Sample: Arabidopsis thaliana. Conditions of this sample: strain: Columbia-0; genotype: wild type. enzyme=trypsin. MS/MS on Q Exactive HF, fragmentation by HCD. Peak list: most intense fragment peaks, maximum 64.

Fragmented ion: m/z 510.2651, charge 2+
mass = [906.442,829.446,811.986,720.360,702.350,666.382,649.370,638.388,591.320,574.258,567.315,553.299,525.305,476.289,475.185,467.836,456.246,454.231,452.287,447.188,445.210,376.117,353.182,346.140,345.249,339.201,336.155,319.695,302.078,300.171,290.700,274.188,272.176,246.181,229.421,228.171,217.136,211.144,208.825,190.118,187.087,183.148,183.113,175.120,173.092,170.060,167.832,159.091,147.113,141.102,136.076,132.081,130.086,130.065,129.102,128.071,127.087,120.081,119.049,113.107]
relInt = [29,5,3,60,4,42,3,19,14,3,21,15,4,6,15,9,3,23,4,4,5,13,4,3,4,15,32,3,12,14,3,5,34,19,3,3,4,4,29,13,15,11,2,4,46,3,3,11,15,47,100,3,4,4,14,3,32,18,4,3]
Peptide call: LWEDMVVK
Match probability: 0.99
PTMs: none | Theoretical neutral mass: 1018.5158 Da | Precursor mass error: -0.1 ppm | Intensity explained: 31% | Bonds covered: 7 of 7 | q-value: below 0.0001 | Observed mass: 1018.516 Da
Peak assignments:
| m/z | ion |
|---|---|
| 129.102 | y(1)-H2O |
| 130.086 | y(1)-NH3 |
| 147.113 | y(1) |
| 159.091 | imm W |
| 228.171 | y(2)-H2O |
| 246.181 | y(2) |
| 272.176 | a(2) |
| 300.171 | b(2) |
| 345.249 | y(3) |
| 346.140 | int DMV |
| 376.117 | int EDM |
| 445.210 | y(7)-NH3 2+ |
| 475.185 | int EDMV |
| 476.289 | y(4) |
| 591.320 | y(5) |
| 702.350 | y(6)-H2O |
| 720.360 | y(6) |
| 906.442 | y(7) |